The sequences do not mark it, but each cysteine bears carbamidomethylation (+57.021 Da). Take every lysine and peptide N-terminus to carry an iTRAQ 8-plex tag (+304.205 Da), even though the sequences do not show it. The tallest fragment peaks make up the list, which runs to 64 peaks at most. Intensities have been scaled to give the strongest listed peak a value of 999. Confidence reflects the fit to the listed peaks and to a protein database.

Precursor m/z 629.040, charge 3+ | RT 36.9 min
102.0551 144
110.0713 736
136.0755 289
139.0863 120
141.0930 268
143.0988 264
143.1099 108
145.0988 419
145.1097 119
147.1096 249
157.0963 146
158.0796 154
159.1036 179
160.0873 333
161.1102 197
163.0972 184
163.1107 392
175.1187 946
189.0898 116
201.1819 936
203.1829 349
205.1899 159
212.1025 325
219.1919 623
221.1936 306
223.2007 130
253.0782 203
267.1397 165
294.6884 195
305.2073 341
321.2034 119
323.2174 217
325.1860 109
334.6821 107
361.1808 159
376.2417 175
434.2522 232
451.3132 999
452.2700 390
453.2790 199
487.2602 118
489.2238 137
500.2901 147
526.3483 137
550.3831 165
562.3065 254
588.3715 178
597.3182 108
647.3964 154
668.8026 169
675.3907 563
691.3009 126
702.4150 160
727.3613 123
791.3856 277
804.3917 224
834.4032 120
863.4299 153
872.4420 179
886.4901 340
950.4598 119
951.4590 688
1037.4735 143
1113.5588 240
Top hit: AEGLPNLALNHK
Estimated probability: 0.99
Modified residues: only the fixed ones; Monoisotopic mass: 1884.1043 Da; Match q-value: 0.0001; Order not fixed by the main ion series: E2-G3, P5-N6, L7-L9
Fragment ions: 102.06 = imm(E), 110.07 = imm(H), 294.69 = y2++, 305.21 = cleaved tag, 325.19 = int LPN, 376.24 = b1, 451.31 = y1, 562.31 = b3, 588.37 = y2, 647.40 = a4, 675.39 = b4, 702.42 = y3, 886.49 = b6

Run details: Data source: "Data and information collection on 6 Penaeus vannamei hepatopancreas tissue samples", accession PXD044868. Origin (species): Penaeus vannamei. Sample details: material: hepatopancreas; treatment: white spot syndrome virus infection; time: 12 h post infection. The digest was prepared with trypsin. Mass spectrometer: Q Exactive HF.